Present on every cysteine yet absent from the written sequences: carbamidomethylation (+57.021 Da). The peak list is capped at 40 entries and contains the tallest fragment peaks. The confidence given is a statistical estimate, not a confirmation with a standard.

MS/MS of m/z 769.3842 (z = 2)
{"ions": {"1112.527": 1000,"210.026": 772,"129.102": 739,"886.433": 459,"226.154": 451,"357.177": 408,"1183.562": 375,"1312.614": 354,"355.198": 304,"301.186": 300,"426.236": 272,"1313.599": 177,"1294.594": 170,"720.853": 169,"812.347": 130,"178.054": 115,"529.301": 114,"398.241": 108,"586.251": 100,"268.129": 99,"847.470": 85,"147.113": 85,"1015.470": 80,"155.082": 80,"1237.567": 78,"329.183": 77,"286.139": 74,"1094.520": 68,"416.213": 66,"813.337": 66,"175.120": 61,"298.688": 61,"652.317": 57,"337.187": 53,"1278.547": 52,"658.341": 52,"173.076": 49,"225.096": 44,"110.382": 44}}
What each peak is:
y1-18	129.10
y1	147.11
internal-GP	155.08
b2	226.15
internal-LDG	286.14
y3	301.19
internal-KEA	329.18
b3-18	337.19
b3	355.20
a4	398.24
y4	416.21
b4	426.24
y5	529.30
internal-PMELD	586.25
y6	658.34
y13^2	720.85
y8	886.43
y9	1015.47
y10-18	1094.52
y10	1112.53
y11	1183.56
b11	1237.57
b12	1294.59
y12	1312.61
Rank 1: PKEAPEPMELDGPK (confidence 99%)
Molecular formula: C67H108N16O23S
Error: +2.9 ppm
Share of listed intensity explained: 72%
Protein: Signal transducer and activator of transcription 1-alpha/beta (STAT1, P42224)
Location: 684-697
Measured neutral mass: 1536.754 Da
Order not fixed by the main ion series: P7-M8

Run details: The digest was prepared with trypsin. Measured on Q Exactive (HCD).